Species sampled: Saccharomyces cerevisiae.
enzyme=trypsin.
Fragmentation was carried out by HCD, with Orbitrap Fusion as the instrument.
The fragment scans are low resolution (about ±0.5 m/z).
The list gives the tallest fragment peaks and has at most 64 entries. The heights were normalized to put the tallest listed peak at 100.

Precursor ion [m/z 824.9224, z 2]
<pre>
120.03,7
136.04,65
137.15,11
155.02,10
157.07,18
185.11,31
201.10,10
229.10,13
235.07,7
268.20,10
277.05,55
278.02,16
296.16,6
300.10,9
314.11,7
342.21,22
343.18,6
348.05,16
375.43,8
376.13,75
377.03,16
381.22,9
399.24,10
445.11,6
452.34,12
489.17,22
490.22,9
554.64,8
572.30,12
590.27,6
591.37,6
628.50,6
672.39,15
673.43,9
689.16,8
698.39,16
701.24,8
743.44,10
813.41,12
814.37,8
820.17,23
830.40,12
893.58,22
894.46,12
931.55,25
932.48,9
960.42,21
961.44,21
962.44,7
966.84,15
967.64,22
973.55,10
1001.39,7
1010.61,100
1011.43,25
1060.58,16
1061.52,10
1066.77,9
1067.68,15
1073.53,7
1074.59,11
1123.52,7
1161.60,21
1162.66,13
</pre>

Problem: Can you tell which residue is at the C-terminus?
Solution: Residue: arginine (R).

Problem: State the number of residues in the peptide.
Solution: Number of residues: 13.

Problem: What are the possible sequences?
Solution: AIYNNLFDWIVDR[Label:13C(6)15N(4)]
Probability: 0.99
Other contenders: n/a

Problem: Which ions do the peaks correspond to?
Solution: 120.03 Imm-F, 136.04 Imm-Y, 157.07 a2, 185.11 y1 or b2, 300.10 y2, 348.05 b3, 381.22 y3-18, 399.24 y3, 445.11 b4-17, 672.39 b6-17, 698.39 y5, 813.41 y6, 814.37 y6+i, 960.42 y7, 1073.53 y8

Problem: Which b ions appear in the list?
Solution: b3.

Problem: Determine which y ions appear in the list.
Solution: y2, y3, y5, y6, y7 and y8.